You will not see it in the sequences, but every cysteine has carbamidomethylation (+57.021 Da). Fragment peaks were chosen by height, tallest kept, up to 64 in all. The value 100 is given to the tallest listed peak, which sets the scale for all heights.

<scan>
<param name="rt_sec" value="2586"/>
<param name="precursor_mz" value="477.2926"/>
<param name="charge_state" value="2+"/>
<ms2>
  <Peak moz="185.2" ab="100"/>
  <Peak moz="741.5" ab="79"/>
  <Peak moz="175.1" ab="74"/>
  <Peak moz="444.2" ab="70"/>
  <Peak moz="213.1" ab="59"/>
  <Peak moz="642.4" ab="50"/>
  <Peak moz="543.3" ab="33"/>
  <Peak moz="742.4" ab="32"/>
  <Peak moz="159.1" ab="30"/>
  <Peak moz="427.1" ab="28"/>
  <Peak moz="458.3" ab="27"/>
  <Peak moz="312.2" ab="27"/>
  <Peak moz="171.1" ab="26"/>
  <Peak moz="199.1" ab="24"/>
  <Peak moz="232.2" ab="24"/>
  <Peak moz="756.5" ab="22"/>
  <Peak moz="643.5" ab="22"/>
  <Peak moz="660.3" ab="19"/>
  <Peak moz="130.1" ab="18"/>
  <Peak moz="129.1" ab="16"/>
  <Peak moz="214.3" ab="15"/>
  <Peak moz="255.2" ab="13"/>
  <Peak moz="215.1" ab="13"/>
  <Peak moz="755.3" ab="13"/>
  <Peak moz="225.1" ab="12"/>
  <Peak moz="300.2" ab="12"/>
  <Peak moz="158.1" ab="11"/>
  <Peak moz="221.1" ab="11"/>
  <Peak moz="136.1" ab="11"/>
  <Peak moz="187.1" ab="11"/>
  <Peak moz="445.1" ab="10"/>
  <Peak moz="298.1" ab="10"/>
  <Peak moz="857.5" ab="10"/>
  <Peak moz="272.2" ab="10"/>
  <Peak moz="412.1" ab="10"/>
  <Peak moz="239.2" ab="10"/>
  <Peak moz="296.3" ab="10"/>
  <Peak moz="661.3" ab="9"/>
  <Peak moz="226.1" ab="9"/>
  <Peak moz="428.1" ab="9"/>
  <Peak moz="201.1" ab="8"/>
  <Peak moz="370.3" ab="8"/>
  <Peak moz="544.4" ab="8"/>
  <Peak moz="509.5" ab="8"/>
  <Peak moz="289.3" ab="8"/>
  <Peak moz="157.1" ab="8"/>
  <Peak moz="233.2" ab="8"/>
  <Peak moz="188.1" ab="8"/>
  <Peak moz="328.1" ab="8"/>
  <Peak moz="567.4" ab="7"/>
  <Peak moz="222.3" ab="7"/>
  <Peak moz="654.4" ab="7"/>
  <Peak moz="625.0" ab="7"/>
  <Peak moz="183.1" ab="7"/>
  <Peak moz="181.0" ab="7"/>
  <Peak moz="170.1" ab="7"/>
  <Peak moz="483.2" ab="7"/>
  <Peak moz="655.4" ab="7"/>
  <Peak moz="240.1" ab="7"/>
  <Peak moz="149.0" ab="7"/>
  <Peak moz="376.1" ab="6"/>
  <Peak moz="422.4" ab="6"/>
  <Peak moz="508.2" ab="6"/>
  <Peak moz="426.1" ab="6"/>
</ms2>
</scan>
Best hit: VIVVVPGDR (prob. 0.99)
Chemical formula: C43H76N12O12 | Calculated monoisotopic mass: 952.5706 Da | Error: +0.1 ppm | Share of listed intensity explained: 51% | Bonds covered: 5 of 8 | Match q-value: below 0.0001 | Protein: Oxppcycle protein OpcA (opcA, I7G8F6) | Taxon: Mycolicibacterium smegmatis | Observed mass: 952.571 Da | Residues whose order the peaks leave open: V1-I2, P6-D8
Peak assignments:
157.1  y1-18
158.1  y1-17
175.1  y1
185.2  a2
213.1  b2
272.2  y2-18 or y5^2
312.2  b3
426.1  y4-18
444.2  y4
445.1  y4 isotope
543.3  y5
544.4  y5 isotope
642.4  y6
643.5  y6 isotope
741.5  y7
742.4  y7 isotope

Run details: In terms of species, the sample is from Mycolicibacterium smegmatis. Protein digestion was performed with trypsin. Instrument used: Orbitrap Fusion. Expect fragment mass errors of up to 0.5 m/z.